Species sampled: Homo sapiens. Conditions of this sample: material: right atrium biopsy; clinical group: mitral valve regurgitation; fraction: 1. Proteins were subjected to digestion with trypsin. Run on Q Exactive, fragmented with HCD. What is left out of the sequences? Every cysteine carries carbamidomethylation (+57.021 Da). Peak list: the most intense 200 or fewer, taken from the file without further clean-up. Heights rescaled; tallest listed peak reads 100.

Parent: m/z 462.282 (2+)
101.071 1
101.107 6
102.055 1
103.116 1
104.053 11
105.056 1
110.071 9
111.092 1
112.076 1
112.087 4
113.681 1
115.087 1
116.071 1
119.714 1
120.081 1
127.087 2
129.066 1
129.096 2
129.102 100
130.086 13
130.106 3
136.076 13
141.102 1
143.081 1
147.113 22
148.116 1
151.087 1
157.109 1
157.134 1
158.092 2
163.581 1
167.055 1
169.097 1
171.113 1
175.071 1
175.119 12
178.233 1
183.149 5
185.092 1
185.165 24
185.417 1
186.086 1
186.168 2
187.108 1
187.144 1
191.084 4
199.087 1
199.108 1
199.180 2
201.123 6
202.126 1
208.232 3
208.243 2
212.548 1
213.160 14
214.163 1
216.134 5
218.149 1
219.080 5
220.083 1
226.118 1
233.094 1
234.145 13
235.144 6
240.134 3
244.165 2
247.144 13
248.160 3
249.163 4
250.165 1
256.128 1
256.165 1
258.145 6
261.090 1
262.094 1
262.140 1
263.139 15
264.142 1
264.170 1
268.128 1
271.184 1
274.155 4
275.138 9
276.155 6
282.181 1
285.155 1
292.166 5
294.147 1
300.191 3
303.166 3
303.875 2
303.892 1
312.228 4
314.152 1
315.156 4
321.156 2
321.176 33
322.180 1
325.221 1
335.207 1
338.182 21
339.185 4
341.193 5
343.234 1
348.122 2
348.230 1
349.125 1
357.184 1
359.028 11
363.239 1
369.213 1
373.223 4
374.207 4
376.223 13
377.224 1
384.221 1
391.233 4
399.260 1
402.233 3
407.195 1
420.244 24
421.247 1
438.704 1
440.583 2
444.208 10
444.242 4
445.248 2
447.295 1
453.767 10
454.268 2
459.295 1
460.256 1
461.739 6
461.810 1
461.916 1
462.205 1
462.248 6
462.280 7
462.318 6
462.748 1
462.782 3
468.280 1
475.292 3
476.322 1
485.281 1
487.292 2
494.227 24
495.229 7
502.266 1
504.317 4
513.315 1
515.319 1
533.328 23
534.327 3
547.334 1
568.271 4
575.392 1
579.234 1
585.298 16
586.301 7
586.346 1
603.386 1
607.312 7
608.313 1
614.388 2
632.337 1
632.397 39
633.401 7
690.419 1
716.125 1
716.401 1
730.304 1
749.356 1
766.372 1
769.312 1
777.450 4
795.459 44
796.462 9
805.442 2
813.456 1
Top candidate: KYVIVSSK
Assignment confidence: 99%
Formula: C43H74N10O12 | Monoisotopic mass: 922.5488 Da | Cleavages seen: 7 of 7 | From protein: Rho-associated protein kinase 2 (ROCK2, O75116) | Neutral mass: 922.549 Da | Stretches of unproven order: none
Labelled peaks: y_1-H2O = 129.102 | y_7 = 795.459 | y_6 = 632.397 | y_3 = 321.176 | y_4 = 420.244 | internal-VI-CO = 185.165 | y_5 = 533.328 | y_1 = 147.113 | internal-YV = 263.139 | internal-VI = 213.160 | y_2 = 234.145 | y_1-NH3 = 130.086 | internal-YVI = 376.223 | Y immonium = 136.076 | precursor-NH3²⁺ = 453.767 | b_2-NH3 = 275.138 | y_7 M+1 = 796.462 | y_6 M+1 = 633.401 | precursor²⁺ = 462.280 | internal-YV-CO = 235.144 | a_1 = 101.107 | y_2-H2O = 216.134 | b_2 = 292.166 | b_3-NH3 = 374.207 | b_4 = 504.317 | b_7 = 777.450 | b_3 = 391.233 | b_2-H2O = 274.155 | b_3-H2O = 373.223 | internal-VIV = 312.228 | y_4-H2O = 402.233 | y_3-H2O = 303.166 | y_1-H2O M+1 = 130.106 | internal-IVS = 300.191 | internal-YVIV = 475.292 | y_5 M+1 = 534.327 | precursor²⁺ M+1 = 462.782 | internal-VI-CO M+1 = 186.168 | b_4-NH3 = 487.292 | precursor-NH3²⁺ M+1 = 454.268 | y_6-H2O = 614.388 | internal-VS = 187.108 | a_3 = 363.239 | y_3 M+1 = 322.180 | internal-IVS-H2O = 282.181 | a_2 = 264.170 | internal-YV M+1 = 264.142 | y_4 M+1 = 421.247 | a_4 = 476.322 | a_5 = 575.392 | internal-VI M+1 = 214.163 | b_6 = 690.419 | internal-VIVS = 399.260 | y_5-H2O = 515.319 | internal-VS-H2O = 169.097 | y_1 M+1 = 148.116 | b_5 = 603.386 | internal-YVI M+1 = 377.224 | internal-SS = 175.071